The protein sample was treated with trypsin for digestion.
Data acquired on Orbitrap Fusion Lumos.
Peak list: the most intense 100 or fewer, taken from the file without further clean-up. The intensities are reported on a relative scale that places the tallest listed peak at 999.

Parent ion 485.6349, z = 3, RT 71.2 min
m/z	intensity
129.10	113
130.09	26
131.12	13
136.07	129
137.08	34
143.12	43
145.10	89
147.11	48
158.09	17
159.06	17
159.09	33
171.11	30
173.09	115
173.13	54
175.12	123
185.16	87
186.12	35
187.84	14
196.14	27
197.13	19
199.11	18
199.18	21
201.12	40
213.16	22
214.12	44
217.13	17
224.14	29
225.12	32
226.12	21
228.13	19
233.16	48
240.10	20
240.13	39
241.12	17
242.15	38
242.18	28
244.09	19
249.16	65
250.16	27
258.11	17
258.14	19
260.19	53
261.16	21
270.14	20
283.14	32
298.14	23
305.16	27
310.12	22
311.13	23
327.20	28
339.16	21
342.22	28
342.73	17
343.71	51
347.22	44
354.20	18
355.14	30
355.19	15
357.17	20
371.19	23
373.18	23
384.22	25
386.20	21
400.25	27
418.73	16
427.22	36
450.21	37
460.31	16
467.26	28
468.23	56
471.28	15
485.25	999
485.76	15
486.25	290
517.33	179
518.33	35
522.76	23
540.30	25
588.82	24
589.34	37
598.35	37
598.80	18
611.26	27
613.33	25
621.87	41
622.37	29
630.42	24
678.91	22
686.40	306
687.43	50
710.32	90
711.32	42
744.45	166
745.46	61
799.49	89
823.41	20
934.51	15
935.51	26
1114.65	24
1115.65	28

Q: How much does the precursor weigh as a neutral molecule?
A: Neutral mass = 3 × (m/z − 1.00728) = 1453.883 Da.

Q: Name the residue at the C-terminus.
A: K, that is, lysine.

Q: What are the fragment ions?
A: 517.33 [y5+], 744.45 [y8+], 129.10 [y1-H2O+], 185.16 [a2+], 745.46 [y8+ M+1], 260.19 [y2+], 687.43 [y7+], 147.11 [y1+], 347.22 [y3+], 621.87 [y12++], 240.13 [internal GIS-H2O], 589.34 [b12-H2O++], 598.35 [b5+], 518.33 [y5+ M+1], 622.37 [y12++ M+1], 242.18 [y2-H2O+], 1115.65 [y11+ M+1], 130.09 [y1-NH3+], 630.42 [y6+], 1114.65 [y11+], 371.19 [internal QEL], 213.16 [b2+], 357.17 [internal ELGG], 228.13 [internal LGG], 258.14 [internal GIS], 460.31 [y4+]

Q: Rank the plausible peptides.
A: VLKQELGGLGISIK
Match confidence: high
Runners-up: n/a